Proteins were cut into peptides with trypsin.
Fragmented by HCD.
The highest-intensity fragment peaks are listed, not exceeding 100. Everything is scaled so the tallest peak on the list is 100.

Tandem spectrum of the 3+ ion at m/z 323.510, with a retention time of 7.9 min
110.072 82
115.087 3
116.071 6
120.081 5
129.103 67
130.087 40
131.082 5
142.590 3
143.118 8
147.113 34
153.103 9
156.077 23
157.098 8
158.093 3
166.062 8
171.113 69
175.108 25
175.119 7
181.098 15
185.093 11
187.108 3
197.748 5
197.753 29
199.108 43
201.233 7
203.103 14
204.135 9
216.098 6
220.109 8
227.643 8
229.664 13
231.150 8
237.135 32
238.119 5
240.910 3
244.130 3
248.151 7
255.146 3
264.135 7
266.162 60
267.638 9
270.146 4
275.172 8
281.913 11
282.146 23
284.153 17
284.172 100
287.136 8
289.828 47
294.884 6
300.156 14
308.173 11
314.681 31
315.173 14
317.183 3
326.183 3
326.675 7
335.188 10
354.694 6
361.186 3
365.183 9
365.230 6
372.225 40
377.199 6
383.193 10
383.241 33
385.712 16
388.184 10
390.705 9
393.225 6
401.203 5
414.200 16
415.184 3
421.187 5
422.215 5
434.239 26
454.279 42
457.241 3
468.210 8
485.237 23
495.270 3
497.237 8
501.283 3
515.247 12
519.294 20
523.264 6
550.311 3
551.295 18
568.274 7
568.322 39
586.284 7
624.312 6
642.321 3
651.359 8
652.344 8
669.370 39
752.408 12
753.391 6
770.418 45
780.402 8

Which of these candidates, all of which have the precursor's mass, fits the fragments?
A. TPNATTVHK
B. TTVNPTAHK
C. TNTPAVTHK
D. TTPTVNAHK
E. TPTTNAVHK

TPTTNAVHK (E). The b and y ions that match come to 10 for A, 5 for B, 7 for C, 10 for D and 17 for E.

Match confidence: strong
Marked peaks: 284.172 y2, 110.072 immonium H, 171.113 a2, 129.103 y1-H2O, 266.162 y2-H2O, 289.828 y8^3, 770.418 y7, 199.108 b2, 454.279 y4, 130.087 y1-NH3, 568.322 y5, 669.370 y6, 147.113 y1, 383.241 y3, 237.135 internal-VH, 434.239 y8^2, 175.108 internal-TT-CO, 282.146 b3-H2O, 485.237 internal-PTTNA, 551.295 y5-NH3, 385.712 y7^2, 414.200 internal-PTTN, 181.098 b2-H2O, 300.156 b3, 203.103 internal-TT, 752.408 y7-H2O, 515.247 b5, 185.093 internal-TT-H2O, 308.173 internal-AVH, 388.184 internal-TTNA, 335.188 y6^2, 383.193 b4-H2O, 652.344 y6-NH3, 227.643 y4^2, 287.136 internal-TNA, 497.237 b5-H2O, 651.359 y6-H2O, 326.675 y6-NH3^2, 568.274 b6-H2O, 586.284 b6, 753.391 y7-NH3, 216.098 internal-TN, 377.199 y7-NH3^2, 365.230 y3-H2O, 422.215 internal-NAVH, 401.203 b4, 142.590 y2^2, 326.183 y6-H2O^2